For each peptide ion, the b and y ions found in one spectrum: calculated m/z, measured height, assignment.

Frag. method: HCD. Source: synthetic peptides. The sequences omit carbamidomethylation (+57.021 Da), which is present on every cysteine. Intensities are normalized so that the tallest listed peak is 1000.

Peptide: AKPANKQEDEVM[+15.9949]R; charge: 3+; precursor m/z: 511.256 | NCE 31
175.119:10 "y1",
200.139:150 "b2",
421.223:10 "y3",
525.748:20 "y8^2+",
550.265:30 "y4",
582.769:60 "y9^2+",
618.288:60 "y10^2+",
665.292:20 "y5",
666.814:1000 "y11^2+",
794.335:40 "y6",
922.393:50 "y7"

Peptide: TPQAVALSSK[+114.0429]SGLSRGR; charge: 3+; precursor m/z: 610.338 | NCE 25
175.119:33 "y1",
199.108:148 "b2",
327.166:49 "b3",
398.203:164 "b4",
497.272:148 "b5",
531.294:98 "y9^2+",
568.309:82 "b6",
574.810:197 "y10^2+",
631.352:394 "y11^2+",
666.871:853 "y12^2+",
716.405:820 "y13^2+",
751.924:1000 "y14^2+",
815.953:934 "y15^2+",
864.479:98 "y16^2+"

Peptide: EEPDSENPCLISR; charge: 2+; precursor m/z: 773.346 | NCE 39
175.119:390 "y1",
259.092:30 "b2",
262.151:270 "y2",
373.205:30 "y6^2+",
375.235:180 "y3",
488.319:160 "y4",
648.350:100 "y5",
745.403:1000 "y6",
859.445:360 "y7",
988.488:140 "y8",
1075.520:390 "y9",
1190.547:250 "y10",
1287.600:150 "y11"

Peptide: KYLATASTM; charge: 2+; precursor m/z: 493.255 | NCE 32
150.058:1000 "y1",
251.106:520 "y2",
292.166:60 "b2",
338.138:50 "y3",
368.205:10 "b7^2+",
405.250:130 "b3",
476.287:200 "b4",
577.334:190 "b5",
648.372:270 "b6",
735.404:160 "b7",
836.451:90 "b8"

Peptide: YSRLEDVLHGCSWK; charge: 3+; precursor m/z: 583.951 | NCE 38
147.113:190 "y1",
251.103:20 "b2",
333.192:80 "y2",
382.682:50 "b6^2+",
387.671:220 "y6^2+",
407.204:40 "b3",
420.224:60 "y3",
444.213:20 "y7^2+",
493.747:20 "y8^2+",
557.288:100 "b9^2+",
580.255:70 "y4",
585.799:100 "b10^2+",
637.276:330 "y5",
649.330:70 "b5",
665.814:70 "b11^2+",
709.330:30 "b12^2+",
764.357:1000 "b6",
774.335:230 "y6",
863.426:330 "b7",
887.419:40 "y7",
976.510:360 "b8",
1113.569:20 "b9"

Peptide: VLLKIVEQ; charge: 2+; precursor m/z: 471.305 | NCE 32
147.076:670 "y1",
213.160:630 "b2",
276.119:110 "y2",
326.244:90 "b3",
375.187:60 "y3",
454.339:250 "b4",
488.271:80 "y4",
567.423:340 "b5",
616.366:290 "y5",
666.491:110 "b6",
729.451:1000 "y6",
795.534:100 "b7",
842.535:180 "y7"

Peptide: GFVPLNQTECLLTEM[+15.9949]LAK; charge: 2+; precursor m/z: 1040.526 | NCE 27
147.113:10 "y1",
205.097:80 "b2",
218.150:20 "y2",
304.166:30 "b3",
331.234:20 "y3",
401.218:20 "b4",
478.269:20 "y4",
607.312:20 "y5",
628.345:10 "b6",
708.360:70 "y6",
756.404:20 "b7",
783.879:30 "y13^2+",
821.444:50 "y7",
840.421:10 "y14^2+",
857.452:70 "b8",
888.947:1000 "y15^2+",
934.528:20 "y8",
938.481:90 "y16^2+",
1094.558:60 "y9",
1223.601:60 "y10",
1324.649:100 "y11",
1452.707:50 "y12",
1566.750:60 "y13",
1679.834:10 "y14",
1776.887:80 "y15"

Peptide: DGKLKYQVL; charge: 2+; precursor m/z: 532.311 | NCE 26
132.102:250 "y1",
173.056:40 "b2",
231.170:270 "y2",
301.151:110 "b3",
359.229:30 "y3",
414.235:190 "b4",
417.229:120 "b7^2+",
446.287:120 "y7^2+",
466.764:1000 "b8^2+",
474.797:440 "y8^2+",
522.292:50 "y4",
542.330:90 "b5",
650.387:160 "y5",
705.393:70 "b6",
763.471:320 "y6",
833.452:280 "b7",
891.566:10 "y7",
932.520:120 "b8"

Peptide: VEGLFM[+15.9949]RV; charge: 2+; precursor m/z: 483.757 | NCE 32
118.086:41 "y1",
229.118:521 "b2",
274.187:68 "y2",
284.649:55 "y4^2+",
286.140:301 "b3",
341.191:27 "y5^2+",
421.223:151 "y3",
568.291:493 "y4",
681.375:82 "y5",
738.397:1000 "y6",
849.429:41 "b7",
867.439:370 "y7"

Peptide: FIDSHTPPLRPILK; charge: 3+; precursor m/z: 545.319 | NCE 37
147.113:210 "y1",
187.144:10 "y3^2+",
260.197:70 "y2",
261.160:90 "b2",
376.187:40 "b3",
418.789:60 "y7^2+",
467.316:160 "y8^2+",
470.334:60 "y4",
517.840:40 "y9^2+",
582.812:30 "b10^2+",
600.278:30 "b5",
626.435:20 "y5",
629.885:30 "y11^2+",
631.338:30 "b11^2+",
687.399:70 "y12^2+",
687.880:100 "b12^2+",
701.325:40 "b6",
739.519:20 "y6",
743.941:30 "y13^2+",
744.422:40 "b13^2+",
836.572:250 "y7",
933.624:1000 "y8",
1034.672:190 "y9"

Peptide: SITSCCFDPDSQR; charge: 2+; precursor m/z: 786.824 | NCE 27
175.119:70 "y1",
201.123:320 "b2",
302.171:140 "b3",
303.178:50 "y2",
389.203:20 "b4",
390.210:150 "y3",
505.237:10 "y4",
549.234:20 "b5",
592.727:280 "y9^2+",
602.289:1000 "y5",
636.243:90 "y10^2+",
686.766:200 "y11^2+",
717.316:330 "y6",
864.385:360 "y7",
971.360:70 "b8",
1024.415:450 "y8",
1184.446:330 "y9",
1271.478:350 "y10",
1372.526:310 "y11"

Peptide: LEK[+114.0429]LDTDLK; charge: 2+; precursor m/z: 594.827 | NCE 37
147.113:680 "y1",
243.134:140 "b2",
260.197:1000 "y2",
375.224:110 "y3",
473.764:110 "y7^2+",
476.271:350 "y4",
485.272:360 "b3",
591.298:480 "y5",
704.383:710 "y6",
946.520:490 "y7",
1075.563:150 "y8"

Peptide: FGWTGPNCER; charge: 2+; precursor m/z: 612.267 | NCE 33
175.119:220 "y1",
205.097:110 "b2",
304.162:50 "y2",
338.148:110 "y5^2+",
366.658:40 "y6^2+",
391.176:120 "b3",
417.182:50 "y7^2+",
464.192:50 "y3",
492.224:90 "b4",
510.222:20 "y8^2+",
538.733:30 "y9^2+",
578.235:40 "y4",
675.288:440 "y5",
732.309:1000 "y6",
833.357:900 "y7",
1019.436:60 "y8",
1076.458:170 "y9"

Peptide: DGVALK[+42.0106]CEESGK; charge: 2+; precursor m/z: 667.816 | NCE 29
147.113:30 "y1",
173.056:100 "b2",
204.134:80 "y2",
272.124:680 "b3",
291.166:170 "y3",
343.161:380 "b4",
420.209:110 "y4",
440.197:200 "y7^2+",
456.245:100 "b5",
496.740:200 "y8^2+",
532.258:270 "y9^2+",
549.251:120 "y5",
581.792:60 "y10^2+",
626.351:70 "b6",
709.282:700 "y6",
879.388:1000 "y7",
992.472:730 "y8",
1063.509:990 "y9"